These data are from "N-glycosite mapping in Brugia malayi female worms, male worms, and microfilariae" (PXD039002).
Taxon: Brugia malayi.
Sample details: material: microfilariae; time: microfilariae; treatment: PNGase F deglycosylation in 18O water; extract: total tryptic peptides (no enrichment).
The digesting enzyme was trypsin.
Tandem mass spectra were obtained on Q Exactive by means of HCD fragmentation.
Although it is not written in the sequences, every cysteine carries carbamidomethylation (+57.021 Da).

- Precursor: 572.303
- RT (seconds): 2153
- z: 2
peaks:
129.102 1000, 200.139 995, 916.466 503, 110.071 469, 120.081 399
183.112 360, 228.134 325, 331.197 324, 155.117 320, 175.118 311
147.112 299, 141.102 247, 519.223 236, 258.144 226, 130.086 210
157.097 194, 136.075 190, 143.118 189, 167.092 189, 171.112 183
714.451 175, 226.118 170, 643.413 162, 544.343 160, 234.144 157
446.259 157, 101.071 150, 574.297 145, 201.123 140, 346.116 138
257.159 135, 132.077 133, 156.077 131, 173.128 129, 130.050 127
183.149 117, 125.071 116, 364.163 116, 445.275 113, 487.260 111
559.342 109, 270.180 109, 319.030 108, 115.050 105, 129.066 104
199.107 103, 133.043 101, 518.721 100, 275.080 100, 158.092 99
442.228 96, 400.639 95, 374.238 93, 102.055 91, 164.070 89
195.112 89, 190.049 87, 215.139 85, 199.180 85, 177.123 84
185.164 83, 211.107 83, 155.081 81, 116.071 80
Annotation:
129.102: y1-H2O
200.139: a2
916.466: y9
228.134: b2
331.197: y3
147.112: y1
130.086: y1-NH3
234.144: y2
101.071: immonium Q
257.159: a3
442.228: y4-NH3
102.055: immonium E
211.107: b2-NH3
ID: NIGESLAQPSK
Confidence in the match: probable
Other candidates: -
PTMs: none; Backbone bonds with an ion: 4 of 10; Protein: Beta'-coat protein (Bma-copb-2, A0A0H5SR49); Residues: 786-796; Neutral mass: 1142.591 Da